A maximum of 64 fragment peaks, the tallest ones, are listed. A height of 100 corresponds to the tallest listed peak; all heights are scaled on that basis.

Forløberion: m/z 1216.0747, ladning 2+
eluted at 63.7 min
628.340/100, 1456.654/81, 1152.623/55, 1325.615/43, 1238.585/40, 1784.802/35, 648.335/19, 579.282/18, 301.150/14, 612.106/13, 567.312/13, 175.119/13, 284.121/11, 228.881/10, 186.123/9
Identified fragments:
| m/z | ion |
|---|---|
| 175.119 | y1 |
| 186.123 | b1 |
| 284.121 | b2-NH3 |
| 301.150 | b2 |
| 628.340 | y6 |
| 648.335 | b5 |
| 1238.585 | y12 |
| 1325.615 | y13 |
| 1456.654 | y14 |
Interpretation: [Carbamidomethyl]-KDLYANNVMSGGTTMYPGIADR (35%)
Neutral mass: 2430.135 Da

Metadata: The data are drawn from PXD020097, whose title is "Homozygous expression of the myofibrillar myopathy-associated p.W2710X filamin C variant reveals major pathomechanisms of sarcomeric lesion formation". The sample was prepared from Mus musculus. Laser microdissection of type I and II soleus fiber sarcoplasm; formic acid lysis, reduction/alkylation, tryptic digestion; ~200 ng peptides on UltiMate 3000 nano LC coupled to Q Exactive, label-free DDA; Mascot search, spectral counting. Protease for the digest: trypsin. MS used: Q Exactive.